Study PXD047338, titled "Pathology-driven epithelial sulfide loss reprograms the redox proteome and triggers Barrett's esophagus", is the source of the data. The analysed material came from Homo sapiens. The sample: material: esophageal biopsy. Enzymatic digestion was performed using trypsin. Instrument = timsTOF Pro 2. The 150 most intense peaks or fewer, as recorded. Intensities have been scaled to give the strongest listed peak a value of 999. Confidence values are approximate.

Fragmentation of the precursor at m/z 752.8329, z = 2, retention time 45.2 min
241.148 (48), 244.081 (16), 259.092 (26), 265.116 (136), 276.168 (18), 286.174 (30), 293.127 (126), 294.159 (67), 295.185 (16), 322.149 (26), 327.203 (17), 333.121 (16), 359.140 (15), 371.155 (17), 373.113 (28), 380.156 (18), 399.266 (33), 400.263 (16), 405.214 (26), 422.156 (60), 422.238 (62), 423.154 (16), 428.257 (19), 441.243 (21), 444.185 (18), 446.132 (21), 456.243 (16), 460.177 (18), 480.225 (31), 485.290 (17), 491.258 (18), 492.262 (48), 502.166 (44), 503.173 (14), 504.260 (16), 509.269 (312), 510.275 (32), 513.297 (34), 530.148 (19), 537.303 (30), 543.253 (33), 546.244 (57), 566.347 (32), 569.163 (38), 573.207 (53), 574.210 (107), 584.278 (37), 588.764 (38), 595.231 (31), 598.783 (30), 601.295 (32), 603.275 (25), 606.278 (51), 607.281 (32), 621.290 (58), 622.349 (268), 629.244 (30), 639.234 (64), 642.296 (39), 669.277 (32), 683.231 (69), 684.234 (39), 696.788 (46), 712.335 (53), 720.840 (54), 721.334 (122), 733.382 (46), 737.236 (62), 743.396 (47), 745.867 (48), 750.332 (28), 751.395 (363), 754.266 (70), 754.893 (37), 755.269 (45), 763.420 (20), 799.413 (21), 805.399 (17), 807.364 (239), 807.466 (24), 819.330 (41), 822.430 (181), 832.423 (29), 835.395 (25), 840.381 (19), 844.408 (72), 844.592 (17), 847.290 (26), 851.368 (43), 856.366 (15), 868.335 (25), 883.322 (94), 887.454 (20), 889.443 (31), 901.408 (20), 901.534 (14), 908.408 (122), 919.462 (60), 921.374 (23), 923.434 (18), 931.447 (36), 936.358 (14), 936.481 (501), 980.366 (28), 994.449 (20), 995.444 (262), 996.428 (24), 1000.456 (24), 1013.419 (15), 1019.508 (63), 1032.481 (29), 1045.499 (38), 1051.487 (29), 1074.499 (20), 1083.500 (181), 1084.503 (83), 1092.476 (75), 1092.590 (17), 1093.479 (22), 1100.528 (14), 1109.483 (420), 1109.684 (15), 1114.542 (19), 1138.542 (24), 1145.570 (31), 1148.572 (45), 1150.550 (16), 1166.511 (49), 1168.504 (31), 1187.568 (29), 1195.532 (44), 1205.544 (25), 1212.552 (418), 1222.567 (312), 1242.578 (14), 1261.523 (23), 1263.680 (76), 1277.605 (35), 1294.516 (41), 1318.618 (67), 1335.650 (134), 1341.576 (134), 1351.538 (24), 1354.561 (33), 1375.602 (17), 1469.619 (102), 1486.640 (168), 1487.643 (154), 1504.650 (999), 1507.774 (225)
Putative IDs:
#1 YEEM[+15.9949]NAEISQFK, 0.99
PTMs: oxidation on M4; Molecular formula: C65H97N15O24S; Explained intensity: 39%; Organism: Homo sapiens; Observed mass: 1503.651 Da
Fragment matches: 265.116 a2+ | 276.168 y2-H2O+ | 333.121 M[+15.9949]NA internal | 405.214 y3-NH3+ | 422.156 b3+ | 422.238 y3+ | 491.258 y4-H2O+ | 509.269 y4+ | 510.275 y4+ 13C | 622.349 y5+ | 683.231 b5+ | 684.234 b5+ 13C | 733.382 y6-H2O+ | 737.236 b6-NH3+ | 805.399 y7-NH3+ | 822.430 y7+ | 883.322 b7+ | 919.462 y8-NH3+ | 936.481 y8+ | 1019.508 y9-CH4SO+ | 1083.500 y9+ | 1084.503 y9+ 13C | 1195.532 y10-NH3+ | 1212.552 y10+ | 1341.576 y11+ | 1504.650 prec+